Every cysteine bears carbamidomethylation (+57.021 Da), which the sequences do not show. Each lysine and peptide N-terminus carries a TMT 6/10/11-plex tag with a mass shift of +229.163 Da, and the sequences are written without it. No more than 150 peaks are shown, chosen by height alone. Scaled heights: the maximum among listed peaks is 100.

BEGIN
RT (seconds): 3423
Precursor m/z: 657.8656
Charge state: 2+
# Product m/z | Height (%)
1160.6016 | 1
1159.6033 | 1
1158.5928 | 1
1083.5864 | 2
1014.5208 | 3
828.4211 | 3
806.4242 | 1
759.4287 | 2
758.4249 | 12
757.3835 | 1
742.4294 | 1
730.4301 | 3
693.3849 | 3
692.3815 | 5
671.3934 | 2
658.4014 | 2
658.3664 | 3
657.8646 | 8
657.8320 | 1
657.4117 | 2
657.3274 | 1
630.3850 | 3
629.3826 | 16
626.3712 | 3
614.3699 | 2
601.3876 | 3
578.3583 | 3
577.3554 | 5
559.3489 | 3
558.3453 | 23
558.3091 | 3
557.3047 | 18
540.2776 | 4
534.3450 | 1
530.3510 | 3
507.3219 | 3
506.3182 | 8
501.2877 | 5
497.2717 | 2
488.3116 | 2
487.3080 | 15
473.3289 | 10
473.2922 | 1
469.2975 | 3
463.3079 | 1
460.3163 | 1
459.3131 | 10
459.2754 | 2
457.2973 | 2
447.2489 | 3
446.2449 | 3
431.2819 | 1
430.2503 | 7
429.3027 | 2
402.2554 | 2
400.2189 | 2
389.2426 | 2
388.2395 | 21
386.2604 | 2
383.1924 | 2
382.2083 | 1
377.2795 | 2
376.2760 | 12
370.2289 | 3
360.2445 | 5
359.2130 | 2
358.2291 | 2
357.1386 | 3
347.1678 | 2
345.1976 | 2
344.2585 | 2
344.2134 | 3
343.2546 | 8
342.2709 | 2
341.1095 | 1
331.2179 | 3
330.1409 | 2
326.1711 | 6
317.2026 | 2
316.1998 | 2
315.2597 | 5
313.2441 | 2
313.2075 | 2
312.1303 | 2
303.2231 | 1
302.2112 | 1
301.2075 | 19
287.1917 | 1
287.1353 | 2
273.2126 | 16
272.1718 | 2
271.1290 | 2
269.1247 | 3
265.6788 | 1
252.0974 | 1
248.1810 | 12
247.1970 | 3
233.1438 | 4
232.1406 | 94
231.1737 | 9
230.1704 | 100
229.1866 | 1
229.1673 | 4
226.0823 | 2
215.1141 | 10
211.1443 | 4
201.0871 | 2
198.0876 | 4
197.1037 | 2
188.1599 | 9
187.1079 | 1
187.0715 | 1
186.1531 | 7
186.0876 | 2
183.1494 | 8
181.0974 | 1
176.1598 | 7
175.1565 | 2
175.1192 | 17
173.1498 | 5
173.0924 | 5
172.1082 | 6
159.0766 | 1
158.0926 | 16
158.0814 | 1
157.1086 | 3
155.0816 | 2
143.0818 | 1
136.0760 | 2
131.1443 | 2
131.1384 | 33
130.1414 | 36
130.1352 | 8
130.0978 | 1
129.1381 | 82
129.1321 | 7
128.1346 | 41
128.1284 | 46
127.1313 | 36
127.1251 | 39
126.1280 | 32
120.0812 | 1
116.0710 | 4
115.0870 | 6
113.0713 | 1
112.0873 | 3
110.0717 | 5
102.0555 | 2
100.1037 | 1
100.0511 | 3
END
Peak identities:
175.1192 → y(1)
232.1406 → y(2)
347.1678 → y(3)
557.3047 → y(5)
757.3835 → y(7)
828.4211 → y(8)
1014.5208 → y(10)
301.2075 → b(1)
388.2395 → b(2)
487.3080 → b(3)
558.3453 → b(4)
629.3826 → b(5)
758.4249 → b(6)
1083.5864 → b(9)
157.1086 → y(1)-H2O
158.0926 → y(1)-NH3
215.1141 → y(2)-NH3
330.1409 → y(3)-NH3
540.2776 → y(5)-NH3
370.2289 → b(2)-H2O
469.2975 → b(3)-H2O
273.2126 → a(1)
360.2445 → a(2)
459.3131 → a(3)
530.3510 → a(4)
601.3876 → a(5)
730.4301 → a(6)
657.8646 → precursor++
115.0870 → AA-CO internal
143.0818 → AA internal
173.0924 → AE-CO internal
183.1494 → PL-CO internal
187.1079 → SV internal
201.0871 → AE internal
211.1443 → PL internal
326.1711 → PLD internal
383.1924 → PLDG internal
102.0555 → imm E
112.0873 → imm R-NH3
230.1704 → whole tag
126.1280 → reporter
127.1251 → reporter
127.1313 → reporter
128.1284 → reporter
128.1346 → reporter
129.1321 → reporter
129.1381 → reporter
130.1352 → reporter
130.1414 → reporter
131.1384 → reporter
131.1443 → reporter
231.1737 → whole tag iso1
233.1438 → y(2) iso1
302.2112 → b(1) iso1
389.2426 → b(2) iso1
460.3163 → a(3) iso1
488.3116 → b(3) iso1
558.3091 → y(5) iso1
559.3489 → b(4) iso1
630.3850 → b(5) iso1
658.3664 → precursor++ iso1
759.4287 → b(6) iso1
What it could be:
1) ASVAAEPLDGR [99%]
Chemical formula: C53[13C]4H96N15[15N]O19
Theoretical neutral mass: 1313.7142 Da
Bonds covered: 9 of 10
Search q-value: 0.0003
Precursor neutral mass: 1313.717 Da

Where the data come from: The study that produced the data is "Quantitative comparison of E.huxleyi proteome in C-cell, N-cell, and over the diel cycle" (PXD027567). Taxonomy: Emiliania huxleyi. Proteins were digested with trypsin. MS instrument: Q Exactive HF | fragmentation: HCD.